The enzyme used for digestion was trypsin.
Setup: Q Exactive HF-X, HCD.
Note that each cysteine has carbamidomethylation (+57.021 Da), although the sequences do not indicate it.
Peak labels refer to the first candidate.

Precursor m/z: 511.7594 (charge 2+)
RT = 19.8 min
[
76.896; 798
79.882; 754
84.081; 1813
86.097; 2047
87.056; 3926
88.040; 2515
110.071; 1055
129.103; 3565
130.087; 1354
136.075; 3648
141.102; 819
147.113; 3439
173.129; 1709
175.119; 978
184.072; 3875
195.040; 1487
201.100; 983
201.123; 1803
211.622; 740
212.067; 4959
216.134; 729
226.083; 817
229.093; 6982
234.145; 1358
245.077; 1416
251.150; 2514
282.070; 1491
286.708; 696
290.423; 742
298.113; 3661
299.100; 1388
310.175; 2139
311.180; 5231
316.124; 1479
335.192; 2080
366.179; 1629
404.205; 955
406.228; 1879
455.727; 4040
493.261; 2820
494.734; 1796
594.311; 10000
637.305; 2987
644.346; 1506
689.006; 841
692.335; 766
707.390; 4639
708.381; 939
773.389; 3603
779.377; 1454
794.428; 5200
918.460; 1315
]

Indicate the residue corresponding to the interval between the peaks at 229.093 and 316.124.
The interval measures 87.031 and matches serine (S), residue mass 87.032.

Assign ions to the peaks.
m/z 147.11: y1 +K
m/z 234.15: y2 +S
m/z 335.19: y3 +T
m/z 406.23: y4 +A
m/z 493.26: y5 +S
m/z 594.31: y6 +T
m/z 707.39: y7 +I
m/z 794.43: y8 +S
m/z 229.09: b2 +NN
m/z 316.12: b3 +S
m/z 129.10: y1-H2O
m/z 130.09: y1-NH3
m/z 216.13: y2-H2O
m/z 212.07: b2-NH3
m/z 298.11: b3-H2O
m/z 299.10: b3-NH3
m/z 87.06: a1
m/z 201.10: a2
m/z 173.13: SI-CO internal
m/z 201.12: SI internal
m/z 84.08: K-NH3 immonium
m/z 86.10: L/I immonium

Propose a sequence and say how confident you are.
NNSITSATSK
Conf.: 99%